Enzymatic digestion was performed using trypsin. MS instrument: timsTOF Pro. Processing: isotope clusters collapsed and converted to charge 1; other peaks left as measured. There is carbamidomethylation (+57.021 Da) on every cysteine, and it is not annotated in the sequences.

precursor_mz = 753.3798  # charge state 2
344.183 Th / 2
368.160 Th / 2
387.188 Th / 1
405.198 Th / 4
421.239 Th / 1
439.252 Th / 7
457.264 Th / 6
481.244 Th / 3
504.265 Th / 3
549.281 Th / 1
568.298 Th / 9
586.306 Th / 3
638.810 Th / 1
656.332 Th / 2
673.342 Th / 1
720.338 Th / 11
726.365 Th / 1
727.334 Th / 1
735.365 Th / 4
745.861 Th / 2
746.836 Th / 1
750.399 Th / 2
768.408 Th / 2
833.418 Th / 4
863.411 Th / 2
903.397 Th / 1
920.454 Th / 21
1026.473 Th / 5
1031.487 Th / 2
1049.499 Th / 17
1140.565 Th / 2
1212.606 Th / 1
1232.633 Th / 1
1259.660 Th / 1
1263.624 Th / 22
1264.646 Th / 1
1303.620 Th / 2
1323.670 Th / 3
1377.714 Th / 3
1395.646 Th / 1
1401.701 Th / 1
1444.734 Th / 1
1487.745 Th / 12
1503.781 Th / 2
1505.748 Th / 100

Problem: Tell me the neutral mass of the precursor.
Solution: The neutral mass is 1504.745 Da, from (m/z − 1.00728) × 2.

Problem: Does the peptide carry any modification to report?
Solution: Yes. Modification(s): hydroxyisobutyrylation on K3.

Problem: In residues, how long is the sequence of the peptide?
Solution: Residue count: 12.

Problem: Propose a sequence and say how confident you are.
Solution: ELK(hib)ESLSEVEEK, probability 90%

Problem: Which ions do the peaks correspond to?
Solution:
344.183  int(K(hib)E)
387.188  y3-H2O
405.198  y3
439.252  b3-H2O
457.264  b3
504.265  y4
568.298  b4-H2O
586.306  b4
673.342  b5
720.338  y6
768.408  b6-H2O
833.418  y7
920.454  y8
1031.487  y9-H2O
1049.499  y9
1212.606  b10-H2O
1263.624  y10
1505.748  precursor

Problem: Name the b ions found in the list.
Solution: b3, b4 and b5.

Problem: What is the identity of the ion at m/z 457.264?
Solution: The m/z 457.264 peak is b3, meaning the first 3 residues (ELK), charge 1+.